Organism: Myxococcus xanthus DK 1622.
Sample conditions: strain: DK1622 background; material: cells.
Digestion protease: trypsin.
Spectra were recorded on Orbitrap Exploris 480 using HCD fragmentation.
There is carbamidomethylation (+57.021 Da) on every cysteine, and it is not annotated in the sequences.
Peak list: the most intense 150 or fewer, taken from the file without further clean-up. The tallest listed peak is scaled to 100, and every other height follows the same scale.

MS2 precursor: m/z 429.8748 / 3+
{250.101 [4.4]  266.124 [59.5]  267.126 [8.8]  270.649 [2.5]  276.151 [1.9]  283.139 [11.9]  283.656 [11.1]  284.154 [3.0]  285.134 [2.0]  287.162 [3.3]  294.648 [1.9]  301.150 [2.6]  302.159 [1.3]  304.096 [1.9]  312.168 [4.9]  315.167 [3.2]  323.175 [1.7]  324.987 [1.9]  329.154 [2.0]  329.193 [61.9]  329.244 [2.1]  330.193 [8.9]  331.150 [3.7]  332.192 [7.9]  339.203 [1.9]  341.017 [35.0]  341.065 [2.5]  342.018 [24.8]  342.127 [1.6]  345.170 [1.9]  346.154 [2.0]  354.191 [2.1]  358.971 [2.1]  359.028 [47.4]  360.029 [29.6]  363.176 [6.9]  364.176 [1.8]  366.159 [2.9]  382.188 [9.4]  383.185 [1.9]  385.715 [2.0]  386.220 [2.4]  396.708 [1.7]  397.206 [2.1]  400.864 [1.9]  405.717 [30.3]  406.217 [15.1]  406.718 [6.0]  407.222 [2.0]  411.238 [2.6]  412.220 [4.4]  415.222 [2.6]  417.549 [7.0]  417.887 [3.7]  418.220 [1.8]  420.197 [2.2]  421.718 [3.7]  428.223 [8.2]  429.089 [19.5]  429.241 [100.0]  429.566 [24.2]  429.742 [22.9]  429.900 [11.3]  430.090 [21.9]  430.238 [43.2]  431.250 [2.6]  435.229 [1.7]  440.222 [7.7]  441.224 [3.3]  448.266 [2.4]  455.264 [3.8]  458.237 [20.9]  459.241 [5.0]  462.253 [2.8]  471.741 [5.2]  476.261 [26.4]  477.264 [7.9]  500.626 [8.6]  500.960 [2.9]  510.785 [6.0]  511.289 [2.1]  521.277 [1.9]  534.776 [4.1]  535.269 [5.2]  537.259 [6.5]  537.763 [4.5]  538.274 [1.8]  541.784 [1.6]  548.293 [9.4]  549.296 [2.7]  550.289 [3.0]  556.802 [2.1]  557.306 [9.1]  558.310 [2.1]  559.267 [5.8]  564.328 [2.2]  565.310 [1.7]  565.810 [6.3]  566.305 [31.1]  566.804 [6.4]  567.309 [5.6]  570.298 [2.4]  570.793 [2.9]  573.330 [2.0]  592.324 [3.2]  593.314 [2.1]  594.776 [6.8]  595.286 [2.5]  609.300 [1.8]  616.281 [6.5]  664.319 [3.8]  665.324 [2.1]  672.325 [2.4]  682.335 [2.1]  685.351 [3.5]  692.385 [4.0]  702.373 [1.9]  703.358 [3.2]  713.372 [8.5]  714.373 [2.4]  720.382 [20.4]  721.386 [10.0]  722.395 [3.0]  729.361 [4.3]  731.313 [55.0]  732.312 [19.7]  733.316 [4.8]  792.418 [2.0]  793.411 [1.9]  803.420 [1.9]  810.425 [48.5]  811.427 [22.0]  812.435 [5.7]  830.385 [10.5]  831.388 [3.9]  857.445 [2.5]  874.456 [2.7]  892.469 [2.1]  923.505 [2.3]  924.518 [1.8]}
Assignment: GRVDMGDVEPGR [99%]
PTMs: none
Formula: C51H86N18O19S
Precursor mass error: -0.9 ppm
Explained intensity: 20%
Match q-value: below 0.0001
Organism: Myxococcus xanthus
Precursor neutral mass: 1286.603 Da
Stretches of unproven order: G1-D4, P10-R12
Fragment matches: internal-DMG = 304.096, y3-NH3 = 312.168, y3 = 329.193, y3 M+1 = 330.193, b7++ = 366.159, b4 = 428.223, y4-H2O = 440.222, y4-H2O M+1 = 441.224, y4 = 458.237, y4 M+1 = 459.241, y5 = 557.306, y5 M+1 = 558.310, b5 = 559.267, b6 = 616.281, y6 = 672.325, y7 = 729.361, b7 = 731.313, b7 M+1 = 732.312, b7 M+2 = 733.316, b8 = 830.385, b8 M+1 = 831.388
Probable second peptide in the scan: HQPLPFHPNAK (3+, m/z 429.23): b2 = 266.124, y3 = 332.192, b3 = 363.176, b4 = 476.261, y5 = 566.305, y6 = 713.372, b6 = 720.382, y7 = 810.425, b7 = 857.445, y8 = 923.505